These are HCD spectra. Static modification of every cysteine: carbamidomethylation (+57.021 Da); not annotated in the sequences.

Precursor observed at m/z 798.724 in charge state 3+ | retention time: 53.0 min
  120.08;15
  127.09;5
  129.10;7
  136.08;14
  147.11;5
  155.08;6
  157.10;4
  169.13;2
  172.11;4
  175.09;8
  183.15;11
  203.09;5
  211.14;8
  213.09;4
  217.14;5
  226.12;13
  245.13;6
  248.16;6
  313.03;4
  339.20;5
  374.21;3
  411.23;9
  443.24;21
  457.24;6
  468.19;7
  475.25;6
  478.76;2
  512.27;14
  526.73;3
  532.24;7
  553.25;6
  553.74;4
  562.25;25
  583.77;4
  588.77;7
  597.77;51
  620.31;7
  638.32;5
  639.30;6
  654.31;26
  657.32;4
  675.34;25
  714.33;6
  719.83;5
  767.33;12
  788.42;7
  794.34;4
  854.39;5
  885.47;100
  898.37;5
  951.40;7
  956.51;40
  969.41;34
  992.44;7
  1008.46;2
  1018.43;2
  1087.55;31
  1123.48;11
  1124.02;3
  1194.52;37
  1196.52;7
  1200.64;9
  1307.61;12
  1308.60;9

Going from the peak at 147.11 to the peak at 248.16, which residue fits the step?
The gap amounts to 101.05; the matching residue is threonine (T) at residue mass 101.05.

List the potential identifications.
AMGLEHSQDPGALMAPIYTYTK, probability 0.99

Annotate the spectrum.
127.09: internal PG-CO
129.10: y1-H2O
136.08: Imm-Y
147.11: y1
155.08: internal PG
175.09: a2
183.15: internal PI-CO
203.09: b2
211.14: internal PI
213.09: internal DP
217.14: internal LM-CO
226.12: internal PGA
245.13: internal LM
248.16: y2
339.20: internal PGAL
374.21: internal PIY
411.23: y3
443.24: y7^2+
468.19: internal HSQD
475.25: internal PIYT
478.76: y8^2+
512.27: y4
562.25: b11^2+
597.77: b12^2+
638.32: internal PIYTY
654.31: b13^2+
657.32: y5-H2O
675.34: y5
719.83: b14^2+
788.42: y6
854.39: b8
885.47: y7
951.40: b9-H2O
956.51: y8
969.41: b9
1087.55: y9
1123.48: b11
1194.52: b12
1200.64: y10
1307.61: b13

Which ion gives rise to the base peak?
At m/z 885.47: y7, corresponding to the last 7 residues (PIYTYTK), charge 1+.